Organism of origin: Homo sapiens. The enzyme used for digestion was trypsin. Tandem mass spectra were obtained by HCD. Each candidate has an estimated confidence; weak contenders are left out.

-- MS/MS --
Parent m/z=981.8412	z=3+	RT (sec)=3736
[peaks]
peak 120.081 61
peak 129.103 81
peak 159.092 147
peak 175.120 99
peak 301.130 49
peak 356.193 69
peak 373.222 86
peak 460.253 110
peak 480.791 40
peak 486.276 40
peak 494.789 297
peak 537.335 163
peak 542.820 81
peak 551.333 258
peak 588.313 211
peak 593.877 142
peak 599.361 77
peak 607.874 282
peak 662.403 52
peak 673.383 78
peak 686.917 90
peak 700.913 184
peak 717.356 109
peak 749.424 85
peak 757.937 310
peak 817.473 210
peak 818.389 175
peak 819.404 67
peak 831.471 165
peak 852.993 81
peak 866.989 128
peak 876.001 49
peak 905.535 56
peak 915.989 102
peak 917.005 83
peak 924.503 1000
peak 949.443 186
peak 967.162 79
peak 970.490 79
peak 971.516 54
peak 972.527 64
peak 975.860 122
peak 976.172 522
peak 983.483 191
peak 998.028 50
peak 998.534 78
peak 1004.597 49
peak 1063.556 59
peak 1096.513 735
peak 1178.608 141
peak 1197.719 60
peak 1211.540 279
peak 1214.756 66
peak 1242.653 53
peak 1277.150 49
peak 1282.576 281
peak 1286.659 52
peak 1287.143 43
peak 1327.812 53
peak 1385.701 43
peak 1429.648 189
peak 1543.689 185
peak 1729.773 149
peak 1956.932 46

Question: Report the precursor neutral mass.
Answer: Take the m/z, subtract 1.00728, multiply what remains by 3, and you get 2942.502 Da.

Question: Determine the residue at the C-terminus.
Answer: R (arginine).

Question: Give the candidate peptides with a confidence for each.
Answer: RRKYVVGELIWNFADFMTEQSPTR
P(correct): 99%
Also possible: none close

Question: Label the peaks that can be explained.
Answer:
- imm(F), 120.081
- imm(W), 159.092
- y1, 175.120
- internal WN, 301.130
- y3-NH3, 356.193
- y3, 373.222
- y4, 460.253
- b8-NH3++, 486.276
- b8++, 494.789
- b9-NH3++, 542.820
- b9++, 551.333
- y5, 588.313
- b10-NH3++, 599.361
- b10++, 607.874
- b11++, 700.913
- y6, 717.356
- b12-NH3++, 749.424
- b12++, 757.937
- b13++, 831.471
- b14++, 866.989
- b15-NH3++, 915.989
- b15++, 924.503
- y8, 949.443
- precursor-NH3+++, 976.172
- b16++, 998.028
- b16++ isotope, 998.534
- b17++, 1063.556
- y9, 1096.513
- b19++, 1178.608
- b10-NH3, 1197.719
- y10, 1211.540
- b21-H2O++, 1277.150
- y11, 1282.576
- y23-NH3++, 1385.701
- y12, 1429.648
- y13, 1543.689
- y14, 1729.773

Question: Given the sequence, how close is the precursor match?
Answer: That is an error of +5.3 ppm, since the calculated m/z is 981.8360.